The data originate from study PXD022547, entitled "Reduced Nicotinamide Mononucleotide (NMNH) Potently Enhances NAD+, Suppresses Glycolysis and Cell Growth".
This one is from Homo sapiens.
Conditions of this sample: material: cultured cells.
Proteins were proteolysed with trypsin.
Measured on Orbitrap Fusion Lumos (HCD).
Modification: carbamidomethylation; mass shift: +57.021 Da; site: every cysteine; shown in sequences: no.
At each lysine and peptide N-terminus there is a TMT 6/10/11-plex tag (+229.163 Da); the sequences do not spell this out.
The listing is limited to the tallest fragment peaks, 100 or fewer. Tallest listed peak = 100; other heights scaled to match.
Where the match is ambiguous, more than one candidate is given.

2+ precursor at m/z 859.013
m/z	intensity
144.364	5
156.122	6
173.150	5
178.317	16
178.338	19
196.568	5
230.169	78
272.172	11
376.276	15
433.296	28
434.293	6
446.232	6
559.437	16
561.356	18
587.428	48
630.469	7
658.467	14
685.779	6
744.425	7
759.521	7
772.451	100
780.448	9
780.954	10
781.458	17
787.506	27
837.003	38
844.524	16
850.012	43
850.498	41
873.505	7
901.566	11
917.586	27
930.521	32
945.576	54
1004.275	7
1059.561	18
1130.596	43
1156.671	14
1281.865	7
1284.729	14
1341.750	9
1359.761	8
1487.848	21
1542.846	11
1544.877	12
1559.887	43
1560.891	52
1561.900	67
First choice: KAEGTPNQGK, firm
PTMs: only the fixed ones
Formula: C66[13C]12H132N17[15N]3O22
Backbone bonds with an ion: 8 of 9
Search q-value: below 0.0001
From protein: Ribosome-binding protein 1 (RRBP1, Q9P2E9)
Organism: Homo sapiens
Stretches of unproven order: P6-N7
Peak identities: 230.169: tag ion; 376.276: y1; 433.296: y2; 559.437: a1; 561.356: y3; 587.428: b1; 630.469: a2; 658.467: b2; 772.451: y5; 787.506: b3; 844.524: b4; 850.012: p-H2O(2+); 850.498: p-NH3(2+); 873.505: y6; 917.586: a5; 930.521: y7; 945.576: b5; 1059.561: y8; 1130.596: y9; 1156.671: b7; 1284.729: b8; 1341.750: b9